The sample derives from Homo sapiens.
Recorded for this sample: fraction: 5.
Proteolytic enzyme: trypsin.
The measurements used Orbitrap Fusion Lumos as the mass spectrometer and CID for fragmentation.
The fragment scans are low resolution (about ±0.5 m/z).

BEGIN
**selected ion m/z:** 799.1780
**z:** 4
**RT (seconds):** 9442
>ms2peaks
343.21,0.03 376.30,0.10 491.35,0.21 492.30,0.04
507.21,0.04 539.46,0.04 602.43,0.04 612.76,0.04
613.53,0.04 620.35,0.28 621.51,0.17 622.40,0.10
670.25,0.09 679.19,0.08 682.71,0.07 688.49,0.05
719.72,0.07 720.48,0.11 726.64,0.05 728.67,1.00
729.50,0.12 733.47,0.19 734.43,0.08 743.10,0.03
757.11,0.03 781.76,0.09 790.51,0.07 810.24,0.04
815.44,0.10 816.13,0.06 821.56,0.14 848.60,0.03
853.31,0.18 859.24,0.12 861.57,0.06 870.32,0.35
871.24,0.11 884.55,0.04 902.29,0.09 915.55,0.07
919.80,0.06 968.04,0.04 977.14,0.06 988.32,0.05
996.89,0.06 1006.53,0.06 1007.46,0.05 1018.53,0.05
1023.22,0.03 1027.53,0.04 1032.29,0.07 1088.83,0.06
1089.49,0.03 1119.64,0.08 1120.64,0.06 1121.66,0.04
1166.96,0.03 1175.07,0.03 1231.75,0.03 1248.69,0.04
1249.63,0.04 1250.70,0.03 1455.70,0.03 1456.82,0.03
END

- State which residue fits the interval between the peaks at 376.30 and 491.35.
  The match is aspartate (D): gap 115.05, residue mass 115.03.

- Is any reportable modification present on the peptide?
  Yes, it carries a TMT 6/10/11-plex tag on the N-terminus and a TMT 6/10/11-plex tag on K24.

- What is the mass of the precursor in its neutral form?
  In daltons, 3192.683, from (m/z − 1.00728) × 4.

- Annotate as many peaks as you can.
  376.30 = y(1)+, 491.35 = y(2)+, 620.35 = y(3)+, 733.47 = y(4)+, 821.56 = y(12)++, 870.32 = y(13)++, 919.80 = y(14)++, 343.21 = b(1)+, 539.46 = b(3)+, 884.55 = b(6)+, 1455.70 = b(11)+, 728.67 = b(11)++, 1032.29 = b(16)++, 1088.83 = b(17)++, 492.30 = y(2)+ 13C, 734.43 = y(4)+ 13C, 1456.82 = b(11)+ 13C

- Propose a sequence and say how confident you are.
  (tmt)-IPVTDEEQTNVPYIYAIGDILEDK(tmt)
Probability: 99%
Could also be: none close

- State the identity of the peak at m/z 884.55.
  m/z: 884.55 | Ion: b(6)+ | Description: the first 6 residues (IPVTDE), charge 1+

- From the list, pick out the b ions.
  b1, b3, b6, b11, b16 and b17.

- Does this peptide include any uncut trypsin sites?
  No missed cleavages.

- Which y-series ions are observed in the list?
  y1, y2, y3, y4, y12, y13 and y14.